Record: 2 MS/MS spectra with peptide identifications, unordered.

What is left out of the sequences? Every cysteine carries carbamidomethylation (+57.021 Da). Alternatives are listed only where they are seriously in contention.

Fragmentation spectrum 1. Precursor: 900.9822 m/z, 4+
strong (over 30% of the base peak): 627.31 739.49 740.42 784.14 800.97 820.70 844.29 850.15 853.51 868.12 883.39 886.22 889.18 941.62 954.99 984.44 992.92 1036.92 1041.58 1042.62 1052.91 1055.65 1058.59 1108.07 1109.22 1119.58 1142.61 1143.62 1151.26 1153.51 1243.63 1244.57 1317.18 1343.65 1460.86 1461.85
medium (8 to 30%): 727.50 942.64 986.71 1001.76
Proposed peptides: {"LK(+4.03)PAFIK(+4.03)PYGTVTAANSSFLTDGASAMLIM(+15.99)AEEK(+4.03)": 0.90}
Residues whose order the peaks leave open: L1-K2, P3-A15, N16-F19, T21-A24, A31-E33
Ions assigned: y5 at 627.31, y6 at 740.42, b15^2 at 784.14, b24^3 at 820.70, y7 at 853.51, y8 at 984.44, b19^2 at 1001.76, b30^3 at 1041.58, y9 at 1055.65, b20^2 at 1058.59, y32^3 at 1119.58, y10 at 1142.61, y10 M+1 at 1143.62, b33^3 at 1151.26

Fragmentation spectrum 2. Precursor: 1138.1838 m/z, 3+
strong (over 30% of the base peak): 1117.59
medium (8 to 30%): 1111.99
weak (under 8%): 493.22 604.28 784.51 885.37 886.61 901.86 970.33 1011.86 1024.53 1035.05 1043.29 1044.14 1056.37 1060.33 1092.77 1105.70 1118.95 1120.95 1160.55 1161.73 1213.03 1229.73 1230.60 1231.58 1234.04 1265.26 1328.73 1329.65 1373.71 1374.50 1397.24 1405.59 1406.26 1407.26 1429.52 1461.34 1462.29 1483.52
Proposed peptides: {"SCHGR(+6.02)PPPQHFYNSEHM(+15.99)VSQETSGFPSQR(+6.02)": 0.90}
Residues whose order the peaks leave open: S1-R5, P6-H10, F11-M17, S19-E21, S23-F25, P26-R29
Ions assigned: y4 at 493.22, b5 at 604.28, y7 at 784.51, y8 at 885.37, b18^2 at 1092.77, b10 at 1160.55, y11 at 1229.73, y11 M+1 at 1230.60, y12 at 1328.73

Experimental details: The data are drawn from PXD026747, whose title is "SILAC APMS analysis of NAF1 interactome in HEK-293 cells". Taxon: Homo sapiens. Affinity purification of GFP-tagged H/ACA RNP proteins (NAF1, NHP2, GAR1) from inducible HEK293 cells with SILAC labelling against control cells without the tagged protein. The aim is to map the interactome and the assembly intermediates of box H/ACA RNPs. SILAC (light/medium/heavy) GFP-Trap IP, SDS-PAGE, ten gel slices, in-gel trypsin digestion, nanoLC on LTQ Orbitrap Elite, CID in ion trap. Recorded for this sample: strain: Flp-In T-REx 293; material: cells; time: 3 h induction. Digestion enzyme: trypsin. Acquired on LTQ Orbitrap Elite. Fragment masses are of low resolution, good to about 0.5 m/z.